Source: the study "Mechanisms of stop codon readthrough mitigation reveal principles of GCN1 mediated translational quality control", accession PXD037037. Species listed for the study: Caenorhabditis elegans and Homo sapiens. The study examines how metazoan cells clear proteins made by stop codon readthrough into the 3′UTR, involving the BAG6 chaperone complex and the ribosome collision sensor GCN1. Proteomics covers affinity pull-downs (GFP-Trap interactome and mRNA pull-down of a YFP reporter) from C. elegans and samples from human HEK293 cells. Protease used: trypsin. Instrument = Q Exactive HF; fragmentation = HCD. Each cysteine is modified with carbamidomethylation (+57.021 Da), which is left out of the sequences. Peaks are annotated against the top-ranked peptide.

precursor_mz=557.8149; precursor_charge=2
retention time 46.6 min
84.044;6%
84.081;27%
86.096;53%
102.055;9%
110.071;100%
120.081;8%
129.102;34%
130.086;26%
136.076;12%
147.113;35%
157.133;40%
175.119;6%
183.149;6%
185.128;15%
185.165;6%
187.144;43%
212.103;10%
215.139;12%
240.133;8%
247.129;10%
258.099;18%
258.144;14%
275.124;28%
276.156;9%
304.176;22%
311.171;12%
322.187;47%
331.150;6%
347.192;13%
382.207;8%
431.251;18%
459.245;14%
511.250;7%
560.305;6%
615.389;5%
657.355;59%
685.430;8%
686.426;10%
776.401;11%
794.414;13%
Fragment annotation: 84.08 = Imm-K-NH3 | 86.10 = Imm-L/I | 110.07 = Imm-H | 129.10 = y(1)-H2O | 130.09 = y(1)-NH3 | 136.08 = Imm-Y | 147.11 = y(1) | 157.13 = a(2) | 185.13 = b(2)
Putative peptide: AIVGHVDLYK [tentative, 50%] or another sequence or form [tentative, 50%]
Measured neutral mass: 1113.615 Da